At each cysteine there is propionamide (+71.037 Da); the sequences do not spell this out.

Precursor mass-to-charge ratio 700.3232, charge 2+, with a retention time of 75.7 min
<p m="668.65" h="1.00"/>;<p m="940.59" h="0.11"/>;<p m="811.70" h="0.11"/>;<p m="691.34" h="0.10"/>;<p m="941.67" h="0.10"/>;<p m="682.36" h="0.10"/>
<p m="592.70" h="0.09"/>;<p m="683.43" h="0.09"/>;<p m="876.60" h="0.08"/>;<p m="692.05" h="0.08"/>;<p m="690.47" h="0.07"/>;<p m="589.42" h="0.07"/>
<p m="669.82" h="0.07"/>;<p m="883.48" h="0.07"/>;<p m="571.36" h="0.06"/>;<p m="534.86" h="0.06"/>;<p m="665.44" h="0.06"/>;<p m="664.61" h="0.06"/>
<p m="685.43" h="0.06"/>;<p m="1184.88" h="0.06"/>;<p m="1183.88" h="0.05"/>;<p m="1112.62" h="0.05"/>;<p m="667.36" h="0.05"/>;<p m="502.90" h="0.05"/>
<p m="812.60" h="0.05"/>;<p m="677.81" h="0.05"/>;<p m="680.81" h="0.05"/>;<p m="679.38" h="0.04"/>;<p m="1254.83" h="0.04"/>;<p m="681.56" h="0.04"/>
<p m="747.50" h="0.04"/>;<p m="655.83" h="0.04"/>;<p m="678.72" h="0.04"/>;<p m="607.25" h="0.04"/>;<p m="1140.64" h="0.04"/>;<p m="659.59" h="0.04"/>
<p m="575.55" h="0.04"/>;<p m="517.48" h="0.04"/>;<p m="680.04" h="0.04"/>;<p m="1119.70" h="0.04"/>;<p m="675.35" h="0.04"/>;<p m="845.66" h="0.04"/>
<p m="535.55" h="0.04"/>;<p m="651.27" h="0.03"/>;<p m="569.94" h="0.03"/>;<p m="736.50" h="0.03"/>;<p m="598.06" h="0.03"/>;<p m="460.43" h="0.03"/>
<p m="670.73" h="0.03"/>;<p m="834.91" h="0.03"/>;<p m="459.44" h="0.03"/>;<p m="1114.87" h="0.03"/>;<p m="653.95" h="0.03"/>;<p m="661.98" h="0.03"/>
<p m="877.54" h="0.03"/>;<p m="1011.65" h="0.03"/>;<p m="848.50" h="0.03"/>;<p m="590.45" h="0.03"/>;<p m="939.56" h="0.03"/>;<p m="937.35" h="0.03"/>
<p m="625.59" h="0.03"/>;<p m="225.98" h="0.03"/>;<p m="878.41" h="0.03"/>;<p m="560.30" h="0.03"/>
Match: [Acetyl]-CDKEFM[Oxidation]WALK
Est. probability: 0.99
Formula: C63H94N14O18S2
Explained intensity: 23%
Cleavages seen: 6 of 9
Source protein: Myotrophin (MTPN, P58546)
Residues: 2-11
Protein's organism: Homo sapiens
Observed mass: 1398.632 Da
Order taken from the database: D2-K3, W7-A8, L9-K10
Peak labels:
* 517.48 = y4
* 664.61 = y5
* 811.70 = y6
* 940.59 = y7
* 1183.88 = y9
* 592.70 = y9(2+)
* 460.43 = b3
* 589.42 = b4
* 736.50 = b5
* 883.48 = b6
* 1140.64 = b8
* 571.36 = b4-H2O
* 691.34 = prec-H2O(2+)
* 590.45 = b4 M+1
* 812.60 = y6 M+1

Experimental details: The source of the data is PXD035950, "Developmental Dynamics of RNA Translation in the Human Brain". Material from Homo sapiens was analysed. Experimental condition: material: neurons. Peptides were generated by digestion with trypsin. Fragmentation: CID; instrument: LTQ Orbitrap Velos. The fragment scans are low resolution (about ±0.5 m/z).